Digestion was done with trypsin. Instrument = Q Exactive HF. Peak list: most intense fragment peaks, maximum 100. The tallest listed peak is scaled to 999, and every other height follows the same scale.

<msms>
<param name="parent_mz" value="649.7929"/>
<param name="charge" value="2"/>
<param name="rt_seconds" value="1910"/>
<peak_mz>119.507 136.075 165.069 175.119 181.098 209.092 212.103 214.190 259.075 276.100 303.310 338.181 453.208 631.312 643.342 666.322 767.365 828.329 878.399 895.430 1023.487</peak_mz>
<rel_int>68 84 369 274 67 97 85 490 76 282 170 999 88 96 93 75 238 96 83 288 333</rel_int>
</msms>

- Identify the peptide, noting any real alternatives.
  M[+15.9949]QQQTNVDYR, very strong

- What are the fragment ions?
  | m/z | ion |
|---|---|
| 136.075 | imm. Y |
| 175.119 | y1 |
| 212.103 | b2-CH4SO |
| 259.075 | b2-NH3 |
| 276.100 | b2 |
| 338.181 | y2 |
| 453.208 | y3 |
| 666.322 | y5 |
| 767.365 | y6 |
| 878.399 | y7-NH3 |
| 895.430 | y7 |
| 1023.487 | y8 |

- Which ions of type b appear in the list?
  b2.

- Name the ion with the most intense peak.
  For m/z 338.181, the assignment is y2: the last 2 residues (YR), charge 1+.